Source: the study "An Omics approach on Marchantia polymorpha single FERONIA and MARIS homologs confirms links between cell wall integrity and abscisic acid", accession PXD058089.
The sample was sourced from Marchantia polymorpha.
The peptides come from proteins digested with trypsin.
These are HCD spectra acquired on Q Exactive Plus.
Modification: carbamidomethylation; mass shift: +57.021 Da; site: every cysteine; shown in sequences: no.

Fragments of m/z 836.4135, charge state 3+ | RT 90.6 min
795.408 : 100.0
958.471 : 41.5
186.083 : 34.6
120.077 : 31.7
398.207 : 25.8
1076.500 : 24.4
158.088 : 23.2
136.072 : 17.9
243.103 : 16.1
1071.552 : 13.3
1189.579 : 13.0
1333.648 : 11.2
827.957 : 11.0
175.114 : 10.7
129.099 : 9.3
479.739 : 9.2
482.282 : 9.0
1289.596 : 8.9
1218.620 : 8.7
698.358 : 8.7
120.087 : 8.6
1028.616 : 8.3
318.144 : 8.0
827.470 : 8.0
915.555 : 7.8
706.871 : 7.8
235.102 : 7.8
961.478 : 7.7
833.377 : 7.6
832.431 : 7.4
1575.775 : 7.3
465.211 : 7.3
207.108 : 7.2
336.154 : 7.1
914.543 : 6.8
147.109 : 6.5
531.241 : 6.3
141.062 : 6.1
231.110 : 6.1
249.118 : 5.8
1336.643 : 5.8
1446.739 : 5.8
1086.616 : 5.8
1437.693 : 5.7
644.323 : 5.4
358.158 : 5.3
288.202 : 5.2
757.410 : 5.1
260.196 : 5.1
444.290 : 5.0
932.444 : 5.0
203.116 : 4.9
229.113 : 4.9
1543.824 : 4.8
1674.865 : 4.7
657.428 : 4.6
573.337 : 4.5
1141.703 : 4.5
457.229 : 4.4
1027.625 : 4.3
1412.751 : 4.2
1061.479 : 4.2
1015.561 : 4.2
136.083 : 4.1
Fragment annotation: y7 at 795.408 | y8 at 958.471 | y7++ at 398.207 | y9 at 1071.552 | y11 at 1333.648 | y8++ at 479.739 | y4 at 482.282 | b12 at 1289.596 | y10 at 1218.620 | y6 at 698.358 | b8 at 833.377 | y13 at 1575.775 | y12 at 1446.739 | int ELD at 358.158 | b9 at 932.444 | int VELD at 457.229 | b10 at 1061.479
Leading candidate: NAGFTDQVVELDFLYPSEGIHR
Confidence in the match: good, 90%
Could also be: none found
PTMs: none; Formula: C113H167N29O36; Precursor error: +2.3 ppm; Backbone bonds with an ion: 10 of 21; Taxon: Marchantia polymorpha; Order not shown by the fragments: N1-V8, S17-E18, G19-R22
Likely co-fragmented peptide: SFTFIDECVEGVLR, 2+, precursor 836.41. Ions: y2 at 288.202 | b3 at 336.154 | y4 at 444.290 | y5 at 573.337 | y7 at 832.431 | y8 at 961.478 | y9 at 1076.500 | y10 at 1189.579 | y12 at 1437.693